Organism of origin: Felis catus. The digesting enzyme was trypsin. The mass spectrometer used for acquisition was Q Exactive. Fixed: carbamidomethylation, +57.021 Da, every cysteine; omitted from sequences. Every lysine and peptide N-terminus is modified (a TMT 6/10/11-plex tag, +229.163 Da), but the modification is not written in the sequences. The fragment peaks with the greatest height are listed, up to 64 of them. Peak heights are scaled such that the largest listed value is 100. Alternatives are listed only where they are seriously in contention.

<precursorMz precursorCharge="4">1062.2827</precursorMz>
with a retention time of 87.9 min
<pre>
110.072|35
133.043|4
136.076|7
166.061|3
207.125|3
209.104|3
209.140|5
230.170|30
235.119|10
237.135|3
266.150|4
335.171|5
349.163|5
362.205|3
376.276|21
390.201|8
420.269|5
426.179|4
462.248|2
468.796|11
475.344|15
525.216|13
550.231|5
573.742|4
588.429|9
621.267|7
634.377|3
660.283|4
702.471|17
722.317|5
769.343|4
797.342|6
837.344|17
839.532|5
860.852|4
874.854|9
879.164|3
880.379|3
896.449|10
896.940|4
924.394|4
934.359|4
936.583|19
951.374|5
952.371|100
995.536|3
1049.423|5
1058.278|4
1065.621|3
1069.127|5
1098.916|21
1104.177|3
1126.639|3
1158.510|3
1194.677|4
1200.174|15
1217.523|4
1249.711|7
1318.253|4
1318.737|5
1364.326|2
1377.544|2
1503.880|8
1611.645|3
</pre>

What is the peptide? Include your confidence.
CCATDDPPACYAHVFDEFKPLVEEPHNLVK
Match confidence: high

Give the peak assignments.
y1 at 376.28, y2 at 475.34, y3 at 588.43, y4 at 702.47, y5 at 839.53, y5++ at 420.27, y6 at 936.58, y6++ at 468.80, y7 at 1065.62, y8 at 1194.68, y11 at 1503.88, y14++ at 1069.13, y15++ at 1126.64, y16++ at 1200.17, y17++ at 1249.71, y18+++ at 879.16, y24+++ at 1098.92, b1 at 390.20, b2 at 550.23, b3 at 621.27, b4 at 722.32, b5 at 837.34, b6 at 952.37, b7 at 1049.42, b9 at 1217.52, b10 at 1377.54, b12 at 1611.65, b13++ at 874.85, b14++ at 924.39, b24+++ at 1104.18, b6-H2O at 934.36, a1 at 362.21, internal PH-CO at 207.13, internal AH at 209.10, internal HV-CO at 209.14, internal PH at 235.12, internal HV at 237.14, internal PPA at 266.15, internal PHN at 349.16, internal PPAC at 426.18, internal PHNL at 462.25, internal EFK at 634.38, internal PPACYA at 660.28, Imm-H at 110.07, Imm-C(cam) at 133.04, Imm-Y at 136.08, intact tag at 230.17

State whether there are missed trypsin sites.
Missed sites: 0.

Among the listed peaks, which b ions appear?
b1, b2, b3, b4, b5, b6, b7, b9, b10, b12, b13, b14 and b24.

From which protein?
Albumin (ALB, P49064), residues 384 to 413.

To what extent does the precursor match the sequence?
The m/z calculates to 1062.2808, so the error is +1.8 ppm.